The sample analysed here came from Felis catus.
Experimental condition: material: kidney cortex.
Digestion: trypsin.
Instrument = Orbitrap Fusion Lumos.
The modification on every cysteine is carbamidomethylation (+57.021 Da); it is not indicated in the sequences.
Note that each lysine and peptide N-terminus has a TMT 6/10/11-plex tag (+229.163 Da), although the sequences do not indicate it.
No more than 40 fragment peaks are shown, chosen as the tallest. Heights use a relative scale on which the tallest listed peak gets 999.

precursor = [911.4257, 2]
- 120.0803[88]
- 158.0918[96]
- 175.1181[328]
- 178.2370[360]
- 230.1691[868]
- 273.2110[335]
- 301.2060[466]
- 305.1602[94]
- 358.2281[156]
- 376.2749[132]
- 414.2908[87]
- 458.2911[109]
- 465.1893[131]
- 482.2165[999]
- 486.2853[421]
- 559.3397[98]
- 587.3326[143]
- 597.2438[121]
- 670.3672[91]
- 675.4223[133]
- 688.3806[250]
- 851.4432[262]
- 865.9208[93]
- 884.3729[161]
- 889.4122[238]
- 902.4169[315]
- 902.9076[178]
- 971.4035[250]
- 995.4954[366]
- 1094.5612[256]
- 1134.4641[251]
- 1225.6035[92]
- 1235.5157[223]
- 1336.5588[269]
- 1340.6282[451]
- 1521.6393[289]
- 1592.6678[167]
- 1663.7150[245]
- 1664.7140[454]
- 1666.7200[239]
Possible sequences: {"AGQTTYSGVMDCFR": "very strong"}
PTMs: only the fixed ones | Calculated mass: 1820.8388 Da | Intensity explained: 79% | Cleavages seen: 12 of 13 | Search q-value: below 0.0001 | Precursor neutral mass: 1820.837 Da | Residues whose order the peaks leave open: C12-F13
Peak assignments: y1 (175.1181), y3 (482.2165), y4 (597.2438), y7 (884.3729), y8 (971.4035), y9 (1134.4641), y10 (1235.5157), y11 (1336.5588), y13 (1521.6393), b1 (301.2060), b2 (358.2281), b3 (486.2853), b4 (587.3326), b5 (688.3806), b6 (851.4432), b8 (995.4954), b9 (1094.5612), b10 (1225.6035), b11 (1340.6282), y1-NH3 (158.0918), y2-NH3 (305.1602), y3-NH3 (465.1893), b5-H2O (670.3672), a1 (273.2110), a3 (458.2911), a4 (559.3397), parent-H2O++ (902.4169), parent-NH3++ (902.9076), imm(F) (120.0803), intact tag (230.1691)